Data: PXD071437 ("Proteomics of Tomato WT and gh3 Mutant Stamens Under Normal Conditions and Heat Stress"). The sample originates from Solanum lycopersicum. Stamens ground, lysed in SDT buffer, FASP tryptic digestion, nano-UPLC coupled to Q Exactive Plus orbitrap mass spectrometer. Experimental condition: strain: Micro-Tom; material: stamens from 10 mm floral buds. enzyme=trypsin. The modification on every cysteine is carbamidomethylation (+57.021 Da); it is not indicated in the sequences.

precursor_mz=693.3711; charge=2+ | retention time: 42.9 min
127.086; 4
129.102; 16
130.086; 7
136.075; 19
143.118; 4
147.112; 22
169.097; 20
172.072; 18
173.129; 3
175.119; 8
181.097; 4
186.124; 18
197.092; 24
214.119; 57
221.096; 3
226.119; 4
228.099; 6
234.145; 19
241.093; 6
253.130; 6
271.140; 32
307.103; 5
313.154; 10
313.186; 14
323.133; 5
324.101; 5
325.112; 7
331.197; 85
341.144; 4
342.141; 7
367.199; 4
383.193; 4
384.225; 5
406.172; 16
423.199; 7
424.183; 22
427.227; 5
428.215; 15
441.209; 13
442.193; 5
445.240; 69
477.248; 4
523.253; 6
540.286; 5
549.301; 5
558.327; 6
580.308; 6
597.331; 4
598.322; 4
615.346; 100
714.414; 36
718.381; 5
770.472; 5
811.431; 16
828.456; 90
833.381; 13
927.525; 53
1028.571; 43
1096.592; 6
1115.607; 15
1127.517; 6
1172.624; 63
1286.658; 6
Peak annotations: 147.112 is y_1, 234.145 is y_2, 331.197 is y_3, 445.240 is y_4, 558.327 is y_5, 615.346 is y_6, 714.414 is y_7, 828.456 is y_8, 927.525 is y_9, 1028.571 is y_10, 1115.607 is y_11, 1172.624 is y_12, 1286.658 is y_13, 214.119 is b_2, 271.140 is b_3, 129.102 is y_1-H2O, 130.086 is y_1-NH3, 313.186 is y_3-H2O, 427.227 is y_4-H2O, 428.215 is y_4-NH3, 597.331 is y_6-H2O, 598.322 is y_6-NH3, 811.431 is y_8-NH3, 549.301 is y_11-H2O++, 197.092 is b_2-NH3, 253.130 is b_3-H2O, 341.144 is b_4-NH3, 441.209 is b_5-H2O, 442.193 is b_5-NH3, 186.124 is a_2, 172.072 is internal NG, 384.225 is internal NVGI
Candidates, best first:
1. VNGSTVNVGINPSK | secure, 99%
Chemical formula: C58H100N18O21
Calculated monoisotopic mass: 1384.7310 Da
Cleavages seen: 13 of 13
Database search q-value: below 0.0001
From protein: KOW domain-containing protein (LOC101267290, A0A3Q7G5V9)
Protein's organism: Solanum lycopersicum
Stretches of unproven order: none